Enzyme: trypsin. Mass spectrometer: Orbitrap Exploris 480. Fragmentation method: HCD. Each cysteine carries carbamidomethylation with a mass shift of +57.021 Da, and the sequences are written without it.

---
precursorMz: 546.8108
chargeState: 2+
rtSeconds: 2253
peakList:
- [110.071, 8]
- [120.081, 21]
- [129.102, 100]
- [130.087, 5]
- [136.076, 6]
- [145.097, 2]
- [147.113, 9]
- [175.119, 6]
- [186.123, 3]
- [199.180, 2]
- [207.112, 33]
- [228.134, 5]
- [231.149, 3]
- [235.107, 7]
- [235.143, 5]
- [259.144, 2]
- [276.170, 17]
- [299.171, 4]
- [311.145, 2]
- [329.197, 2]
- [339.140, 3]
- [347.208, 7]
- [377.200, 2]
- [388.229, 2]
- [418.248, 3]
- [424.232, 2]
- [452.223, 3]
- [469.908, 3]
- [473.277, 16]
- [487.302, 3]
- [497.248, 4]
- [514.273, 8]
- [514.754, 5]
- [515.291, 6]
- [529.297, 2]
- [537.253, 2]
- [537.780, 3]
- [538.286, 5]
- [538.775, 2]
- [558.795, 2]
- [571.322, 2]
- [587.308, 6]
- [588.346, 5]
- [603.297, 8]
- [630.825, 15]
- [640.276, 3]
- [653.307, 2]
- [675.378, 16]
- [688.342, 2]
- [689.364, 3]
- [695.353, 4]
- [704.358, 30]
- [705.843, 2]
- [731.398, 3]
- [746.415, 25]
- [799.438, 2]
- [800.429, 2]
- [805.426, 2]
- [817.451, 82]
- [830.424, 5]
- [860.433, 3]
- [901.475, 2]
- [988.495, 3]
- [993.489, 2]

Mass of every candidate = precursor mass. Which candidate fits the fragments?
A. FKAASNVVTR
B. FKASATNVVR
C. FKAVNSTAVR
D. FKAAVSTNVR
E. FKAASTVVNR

Option E: FKAASTVVNR. Per candidate, the matched b and y ions number 9 for A, 8 for B, 6 for C, 9 for D and 11 for E.

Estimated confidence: near certain
Peak labels:
817.451 → y8
746.415 → y7
120.081 → immonium F
276.170 → b2
473.277 → y9++
675.378 → y6
347.208 → b3
175.119 → y1
588.346 → y5
418.248 → b4
487.302 → y4
571.322 → y5-NH3
388.229 → y3
901.475 → b9-NH3
799.438 → y8-H2O
259.144 → b2-NH3
800.429 → y8-NH3
329.197 → b3-H2O